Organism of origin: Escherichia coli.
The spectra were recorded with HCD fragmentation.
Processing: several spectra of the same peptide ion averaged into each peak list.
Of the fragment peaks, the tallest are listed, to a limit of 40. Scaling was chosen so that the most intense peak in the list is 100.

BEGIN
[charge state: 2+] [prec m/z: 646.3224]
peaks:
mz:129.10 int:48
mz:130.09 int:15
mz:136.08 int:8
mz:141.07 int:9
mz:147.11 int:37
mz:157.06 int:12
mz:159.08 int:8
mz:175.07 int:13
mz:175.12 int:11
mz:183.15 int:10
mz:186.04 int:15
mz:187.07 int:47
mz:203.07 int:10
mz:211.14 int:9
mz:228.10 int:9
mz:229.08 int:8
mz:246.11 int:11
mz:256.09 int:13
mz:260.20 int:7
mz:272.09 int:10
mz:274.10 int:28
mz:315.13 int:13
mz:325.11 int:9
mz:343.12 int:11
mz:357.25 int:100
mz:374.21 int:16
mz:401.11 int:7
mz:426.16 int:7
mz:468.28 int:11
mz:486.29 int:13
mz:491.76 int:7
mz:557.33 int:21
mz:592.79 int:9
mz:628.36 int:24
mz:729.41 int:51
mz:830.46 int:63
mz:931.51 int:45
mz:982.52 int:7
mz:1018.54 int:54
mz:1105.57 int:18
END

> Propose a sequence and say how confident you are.
AN[+0.9840]SSTTTAAEPLK
Reliability: very strong, 99%

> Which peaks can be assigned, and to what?
147.11 → y1
260.20 → y2
357.25 → y3
486.29 → y4
557.33 → y5
628.36 → y6
729.41 → y7
830.46 → y8
931.51 → y9
1018.54 → y10
1105.57 → y11
187.07 → b2
274.10 → b3
129.10 → y1-H2O
130.09 → y1-NH3
468.28 → y4-H2O
256.09 → b3-H2O
343.12 → b4-H2O
159.08 → a2
246.11 → a3
157.06 → int SS-H2O
175.07 → int SS
183.15 → int PL-CO
203.07 → int N[+0.9840]S
211.14 → int PL

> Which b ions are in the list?
b2 and b3.

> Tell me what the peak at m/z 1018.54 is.
At m/z 1018.54: y10, corresponding to the last 10 residues (STTTAAEPLK), charge 1+.

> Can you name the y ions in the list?
y1, y2, y3, y4, y5, y6, y7, y8, y9, y10 and y11.

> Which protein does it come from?
Phosphate acetyltransferase (pta, P0A9M8), residues 59 to 71.